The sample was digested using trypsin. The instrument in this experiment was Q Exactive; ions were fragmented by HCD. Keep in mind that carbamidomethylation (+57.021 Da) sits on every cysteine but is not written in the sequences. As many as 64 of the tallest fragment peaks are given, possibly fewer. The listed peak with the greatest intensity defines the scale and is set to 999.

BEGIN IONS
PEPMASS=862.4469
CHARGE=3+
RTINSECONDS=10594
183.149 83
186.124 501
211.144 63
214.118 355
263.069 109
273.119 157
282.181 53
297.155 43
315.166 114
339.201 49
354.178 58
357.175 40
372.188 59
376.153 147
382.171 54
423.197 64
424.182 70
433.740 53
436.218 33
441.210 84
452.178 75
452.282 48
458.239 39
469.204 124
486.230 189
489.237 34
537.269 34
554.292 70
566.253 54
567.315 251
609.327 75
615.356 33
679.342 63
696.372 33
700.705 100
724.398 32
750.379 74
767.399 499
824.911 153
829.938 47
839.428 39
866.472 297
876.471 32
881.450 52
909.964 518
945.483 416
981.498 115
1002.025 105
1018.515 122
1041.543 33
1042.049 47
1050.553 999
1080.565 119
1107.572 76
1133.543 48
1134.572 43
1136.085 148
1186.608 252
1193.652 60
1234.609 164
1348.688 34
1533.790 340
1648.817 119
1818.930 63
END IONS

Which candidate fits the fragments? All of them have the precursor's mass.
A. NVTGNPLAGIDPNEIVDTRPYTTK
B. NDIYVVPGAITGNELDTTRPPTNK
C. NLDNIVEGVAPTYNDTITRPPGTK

Option A, NVTGNPLAGIDPNEIVDTRPYTTK. Count the b and y ions that match: 24 for A, 0 for B and 0 for C.

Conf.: 0.99
Ion assignments:
183.149	int. PL-CO
186.124	a2
211.144	int. PL
214.118	b2
273.119	int. TGN
282.181	int. PLA
297.155	b3-H2O
315.166	b3
339.201	int. PLAG
354.178	b4-H2O
357.175	int. NEI
372.188	b4
433.740	y7(2+)
458.239	a5
469.204	b5-NH3
486.230	b5
566.253	b6-NH3
567.315	int. PLAGID
609.327	y5
679.342	b7-NH3
696.372	b7
750.379	b8-NH3
767.399	b8
824.911	y14(2+)
866.472	y7
881.450	y15(2+)
909.964	y16(2+)
945.483	y17(2+)
981.498	y8
1002.025	y18(2+)
1041.543	y19-H2O(2+)
1042.049	y19-H2O(2+) isotope
1050.553	y19(2+)
1080.565	y9
1107.572	y20(2+)
1136.085	y21(2+)
1186.608	y22(2+)
1193.652	y10
1533.790	y13
1648.817	y14
1818.930	y16